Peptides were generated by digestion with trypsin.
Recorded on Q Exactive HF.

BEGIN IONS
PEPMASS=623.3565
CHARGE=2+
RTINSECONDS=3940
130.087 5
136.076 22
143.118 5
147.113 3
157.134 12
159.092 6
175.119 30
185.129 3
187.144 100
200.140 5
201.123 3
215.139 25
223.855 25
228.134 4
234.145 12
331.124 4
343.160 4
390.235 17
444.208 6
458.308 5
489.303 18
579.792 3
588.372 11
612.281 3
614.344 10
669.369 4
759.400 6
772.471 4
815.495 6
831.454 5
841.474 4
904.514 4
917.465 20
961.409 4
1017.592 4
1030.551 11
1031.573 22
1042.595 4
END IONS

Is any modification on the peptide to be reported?
No reportable modification.

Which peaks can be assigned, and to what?
130.087,y1-NH3
147.113,y1
187.144,a2
200.140,int. NL-CO
215.139,b2
228.134,int. NL
234.145,y2
331.124,int. TDN
343.160,int. DNL
390.235,y4
444.208,int. LTDN
489.303,y5
588.372,y6
815.495,y8
1031.573,y10

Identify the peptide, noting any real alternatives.
TLTDNLVVGVSK
Est. probability: 99%

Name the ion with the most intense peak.
That's a2 at m/z 187.144, in other words the first 2 residues (TL), charge 1+, minus CO.

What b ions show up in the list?
b2.

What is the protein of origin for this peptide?
Large ribosomal subunit protein uL6c (KK1_041140, A0A151R537), residues 116 to 127.